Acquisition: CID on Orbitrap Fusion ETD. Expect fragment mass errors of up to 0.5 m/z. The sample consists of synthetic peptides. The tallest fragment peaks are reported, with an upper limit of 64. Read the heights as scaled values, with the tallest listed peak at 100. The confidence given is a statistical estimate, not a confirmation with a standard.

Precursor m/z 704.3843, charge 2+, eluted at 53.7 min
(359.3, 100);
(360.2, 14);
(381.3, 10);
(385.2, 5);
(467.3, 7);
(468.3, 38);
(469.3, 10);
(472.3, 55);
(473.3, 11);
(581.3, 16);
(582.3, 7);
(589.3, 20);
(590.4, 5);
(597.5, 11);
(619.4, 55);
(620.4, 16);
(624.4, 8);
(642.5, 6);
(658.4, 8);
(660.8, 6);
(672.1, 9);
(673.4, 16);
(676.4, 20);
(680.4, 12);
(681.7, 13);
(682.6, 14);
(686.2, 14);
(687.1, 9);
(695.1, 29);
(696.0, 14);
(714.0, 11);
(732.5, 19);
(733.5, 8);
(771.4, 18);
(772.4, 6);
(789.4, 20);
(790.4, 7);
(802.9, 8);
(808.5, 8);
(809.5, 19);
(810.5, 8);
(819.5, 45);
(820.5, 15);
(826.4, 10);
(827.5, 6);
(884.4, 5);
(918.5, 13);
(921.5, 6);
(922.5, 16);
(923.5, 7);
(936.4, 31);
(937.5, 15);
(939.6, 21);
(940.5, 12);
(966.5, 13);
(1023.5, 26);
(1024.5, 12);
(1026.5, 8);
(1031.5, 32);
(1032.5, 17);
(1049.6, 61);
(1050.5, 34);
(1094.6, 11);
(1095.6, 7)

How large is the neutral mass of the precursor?
Using (m/z − 1.00728) × 2, the mass is 1406.754 Da.

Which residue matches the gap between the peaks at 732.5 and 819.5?
Here the gap is 87.0, a match for serine (S) with its residue mass of 87.0.

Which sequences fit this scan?
VDVAGFSIFIPSR
Confidence: very high, 99%

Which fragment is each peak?
359.3 (y3), 1049.6 (b10), 472.3 (y4), 619.4 (y5), 819.5 (y7), 1050.5 (b10 M+1), 1031.5 (b10-H2O), 936.4 (b9), 1023.5 (y9), 589.3 (b6), 789.4 (b8), 676.4 (b7), 732.5 (y6), 771.4 (b8-H2O), 1032.5 (b10-H2O M+1), 620.4 (y5 M+1), 820.5 (y7 M+1), 937.5 (b9 M+1), 360.2 (y3 M+1), 918.5 (b9-H2O), 966.5 (y8), 1024.5 (y9 M+1), 1094.6 (y10), 597.5 (y11++), 473.3 (y4 M+1), 658.4 (b7-H2O), 733.5 (y6 M+1), 790.4 (b8 M+1), 1095.6 (y10 M+1), 772.4 (b8-H2O M+1), 590.4 (b6 M+1), 385.2 (b4)

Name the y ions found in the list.
y3, y4, y5, y6, y7, y8, y9, y10 and y11.

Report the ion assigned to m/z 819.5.
The m/z 819.5 peak is y7, meaning the last 7 residues (SIFIPSR), charge 1+.